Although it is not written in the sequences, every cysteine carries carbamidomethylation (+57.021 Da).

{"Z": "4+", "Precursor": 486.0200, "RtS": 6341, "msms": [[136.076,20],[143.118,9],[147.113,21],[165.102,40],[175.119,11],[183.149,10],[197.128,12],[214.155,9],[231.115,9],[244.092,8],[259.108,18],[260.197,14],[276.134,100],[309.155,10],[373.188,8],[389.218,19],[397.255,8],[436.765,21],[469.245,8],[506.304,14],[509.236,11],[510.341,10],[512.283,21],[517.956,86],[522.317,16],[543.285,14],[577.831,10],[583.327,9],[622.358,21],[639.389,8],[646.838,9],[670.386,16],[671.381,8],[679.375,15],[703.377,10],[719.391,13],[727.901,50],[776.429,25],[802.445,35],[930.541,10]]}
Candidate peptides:
- FQIPPNAELKYELHLK isolated at M+1: 0.90
Mods: none | Elemental formula: C92H142N22O24 | Calculated mass: 1939.0567 Da | Protein match: Peptidyl-prolyl cis-trans isomerase FKBP4 (FKBP4, Q02790) | Protein positions: 235-250 | Species: Homo sapiens | Neutral mass: 1940.051 Da (M+1 peak) | Order taken from the database: F1-Q2, A7-E8
Marked peaks: 136.076: immonium Y | 147.113: y1 | 259.108: b2-NH3 | 260.197: y2 | 276.134: b2 | 309.155: int. PPN | 389.218: b3 | 397.255: y3 | 469.245: b4-NH3 | 509.236: int. PPNAE | 510.341: y4 | 517.956: y13+++ | 522.317: y8++ | 577.831: y9-H2O++ | 583.327: b5 | 622.358: y10++ | 639.389: y5 | 679.375: y11++ | 719.391: y12-NH3++ | 727.901: y12++ | 776.429: y13++ | 802.445: y6 | 930.541: y7

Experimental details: Taxon: Homo sapiens. Conditions of this sample: material: glioblastoma cell line cells. Dissociation method: HCD.